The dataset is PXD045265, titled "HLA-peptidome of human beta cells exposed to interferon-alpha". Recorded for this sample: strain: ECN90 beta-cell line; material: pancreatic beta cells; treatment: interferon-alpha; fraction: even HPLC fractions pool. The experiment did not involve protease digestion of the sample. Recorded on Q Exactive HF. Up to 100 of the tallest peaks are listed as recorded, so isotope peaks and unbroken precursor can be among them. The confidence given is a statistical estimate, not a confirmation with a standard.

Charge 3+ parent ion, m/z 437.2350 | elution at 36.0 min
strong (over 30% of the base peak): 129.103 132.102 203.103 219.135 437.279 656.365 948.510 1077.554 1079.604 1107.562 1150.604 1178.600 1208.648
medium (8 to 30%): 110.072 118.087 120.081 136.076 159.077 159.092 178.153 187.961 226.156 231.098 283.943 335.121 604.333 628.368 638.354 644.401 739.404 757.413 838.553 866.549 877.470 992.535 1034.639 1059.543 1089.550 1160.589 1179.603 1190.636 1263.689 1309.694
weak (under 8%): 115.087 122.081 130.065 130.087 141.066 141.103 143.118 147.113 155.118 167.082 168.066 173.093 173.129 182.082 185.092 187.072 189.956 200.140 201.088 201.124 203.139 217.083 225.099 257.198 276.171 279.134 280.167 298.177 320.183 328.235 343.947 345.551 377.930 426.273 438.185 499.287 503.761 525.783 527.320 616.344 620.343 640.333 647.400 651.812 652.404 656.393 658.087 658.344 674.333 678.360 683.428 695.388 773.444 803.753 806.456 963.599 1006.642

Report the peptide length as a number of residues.
It has 10 residues.

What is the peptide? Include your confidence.
1) TEYRKKWDAL - 99%

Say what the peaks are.
132.102: y1
136.076: imm(Y)
159.092: imm(W)
203.103: a2
203.139: y2
231.098: b2
678.360: b5
806.456: b6
992.535: b7
1079.604: y8
1089.550: b8-H2O
1107.562: b8
1150.604: a9
1160.589: b9-H2O
1178.600: b9
1179.603: b9 isotope
1190.636: y9-H2O
1208.648: y9
1309.694: prec

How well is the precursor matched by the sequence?
Error in ppm: +0.4 (calculated m/z 437.2348).

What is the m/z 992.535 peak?
mz=992.535; ion=b7; description=the first 7 residues (TEYRKKW), charge 1+

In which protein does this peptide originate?
StAR-related lipid transfer protein 7, mitochondrial (STARD7, Q9NQZ5), residues 186 to 195.